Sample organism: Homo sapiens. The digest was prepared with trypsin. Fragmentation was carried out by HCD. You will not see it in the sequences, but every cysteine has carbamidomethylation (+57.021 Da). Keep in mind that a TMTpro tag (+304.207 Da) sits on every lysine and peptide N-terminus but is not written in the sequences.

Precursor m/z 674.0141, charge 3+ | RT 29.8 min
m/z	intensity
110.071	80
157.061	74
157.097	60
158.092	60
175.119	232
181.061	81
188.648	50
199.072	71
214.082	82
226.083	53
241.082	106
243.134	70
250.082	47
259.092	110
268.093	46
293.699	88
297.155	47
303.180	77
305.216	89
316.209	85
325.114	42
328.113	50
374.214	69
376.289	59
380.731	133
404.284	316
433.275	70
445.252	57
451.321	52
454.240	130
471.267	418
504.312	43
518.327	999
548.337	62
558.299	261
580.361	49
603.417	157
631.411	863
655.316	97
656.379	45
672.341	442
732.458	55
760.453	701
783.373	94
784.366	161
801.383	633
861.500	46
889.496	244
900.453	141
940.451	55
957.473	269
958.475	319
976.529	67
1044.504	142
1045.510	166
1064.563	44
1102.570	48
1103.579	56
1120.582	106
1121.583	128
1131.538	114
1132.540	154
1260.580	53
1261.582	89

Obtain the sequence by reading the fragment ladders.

A precursor at m/z 674.0141 with charge 3+ means a neutral mass of 2019.020 Da.

y series, read from the C-terminus, beginning at water plus a proton (19.018):
y1 175.119: +156.101 = R
y? 303.180: +128.061 = tentatively Q, or A + G, order unknown
y? 374.214: +71.034 = A
y? 471.267: +97.053 = P
y? 558.299: +87.032 = S
y? 672.341: +114.042 = N
y? 801.383: +129.042 = E
y? 900.453: +99.070 = V
y? 957.473: +57.020 = G
y? 1044.504: +87.031 = S
y? 1131.538: +87.034 = S
y? 1260.580: +129.042 = E
Last y ion to MH+: 759.45 = a gap of unknown composition

b-ion ladder, read starting at the N-terminus, from a single proton (1.007):
b1 404.284: +403.277 = V with the terminal +304.21
b2 518.327: +114.043 = N
b3 631.411: +113.084 = L/I
b4 760.453: +129.042 = E
b5 889.496: +129.043 = E
b6 976.529: +87.033 = S
b8 1120.582: +144.053 = tentatively G + S, order unknown

The steps fix VNLEESSGVENSPA[gap 128.061]R, where a mass stands for residues that they leave open. Any L could be I.

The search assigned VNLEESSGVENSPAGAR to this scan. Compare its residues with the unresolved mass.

The gap of 128.061 is GA, calculated 128.059.
Its calculated mass is 2019.019 Da, and the precursor gives 2019.020.

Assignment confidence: secure, 99%
Labelled peaks: 175.12 (y(1) +R), 303.18 (y(3) +GA), 374.21 (y(4) +A), 471.27 (y(5) +P), 558.30 (y(6) +S), 672.34 (y(7) +N), 801.38 (y(8) +E), 900.45 (y(9) +V), 957.47 (y(10) +G), 1044.50 (y(11) +S), 1131.54 (y(12) +S), 1260.58 (y(13) +E), 404.28 (b(1) +V), 518.33 (b(2) +N), 631.41 (b(3) +L), 760.45 (b(4) +E), 889.50 (b(5) +E), 976.53 (b(6) +S), 1120.58 (b(8) +SG), 158.09 (y(1)-17), 454.24 (y(5)-17), 655.32 (y(7)-17), 783.37 (y(8)-18), 940.45 (y(10)-17), 1102.57 (b(8)-18), 376.29 (a(1)), 603.42 (a(3)), 732.46 (a(4)), 861.50 (a(5)), 157.10 (internal-GV), 241.08 (internal-EE-18), 243.13 (internal-LE), 259.09 (internal-EE), 297.16 (internal-PAGA), 305.22 (cleaved tag), 958.48 (y(10) M+1), 1045.51 (y(11) M+1), 1103.58 (b(8)-18 M+1), 1121.58 (b(8) M+1), 1132.54 (y(12) M+1)